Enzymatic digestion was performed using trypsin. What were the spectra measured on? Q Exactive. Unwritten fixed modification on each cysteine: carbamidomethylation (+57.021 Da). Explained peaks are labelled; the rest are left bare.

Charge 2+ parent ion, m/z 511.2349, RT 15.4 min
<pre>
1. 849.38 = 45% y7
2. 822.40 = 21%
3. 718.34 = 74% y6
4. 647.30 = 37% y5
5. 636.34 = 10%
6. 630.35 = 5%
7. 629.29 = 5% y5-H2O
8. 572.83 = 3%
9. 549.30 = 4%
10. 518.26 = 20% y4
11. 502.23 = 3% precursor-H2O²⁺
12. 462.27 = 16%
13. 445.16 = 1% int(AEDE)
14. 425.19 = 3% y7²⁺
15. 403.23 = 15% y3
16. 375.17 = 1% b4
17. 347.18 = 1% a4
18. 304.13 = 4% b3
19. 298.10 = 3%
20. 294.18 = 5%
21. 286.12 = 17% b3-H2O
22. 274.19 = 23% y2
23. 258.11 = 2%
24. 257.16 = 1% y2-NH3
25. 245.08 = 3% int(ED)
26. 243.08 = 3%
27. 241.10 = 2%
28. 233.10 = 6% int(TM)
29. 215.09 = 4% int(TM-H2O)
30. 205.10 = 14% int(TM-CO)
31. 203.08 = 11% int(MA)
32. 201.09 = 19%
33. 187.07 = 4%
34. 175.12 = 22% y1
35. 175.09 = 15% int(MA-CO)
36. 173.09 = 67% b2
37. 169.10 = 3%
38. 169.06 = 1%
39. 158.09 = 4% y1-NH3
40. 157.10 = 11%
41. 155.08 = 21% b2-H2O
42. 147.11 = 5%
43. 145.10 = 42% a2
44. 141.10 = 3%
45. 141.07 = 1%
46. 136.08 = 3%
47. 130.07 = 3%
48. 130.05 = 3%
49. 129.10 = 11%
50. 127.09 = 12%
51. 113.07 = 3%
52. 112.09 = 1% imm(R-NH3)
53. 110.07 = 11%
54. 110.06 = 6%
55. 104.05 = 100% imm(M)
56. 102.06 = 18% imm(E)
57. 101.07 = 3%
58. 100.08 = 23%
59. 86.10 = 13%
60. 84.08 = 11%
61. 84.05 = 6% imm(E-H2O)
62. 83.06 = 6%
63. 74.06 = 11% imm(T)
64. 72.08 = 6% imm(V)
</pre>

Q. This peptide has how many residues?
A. Peptide length = 9 residues.

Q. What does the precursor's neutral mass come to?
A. Take the m/z, subtract 1.00728, multiply what remains by 2, and you get 1020.455 Da.

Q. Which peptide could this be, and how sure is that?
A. ATMAEDEVR [confident, 99%]
Probably co-isolated: AEGESSPAFK (2+), giving y1 147.11, b2 201.09, y2 294.18, y4 462.27, y5 549.30, y6 636.34, y8 822.40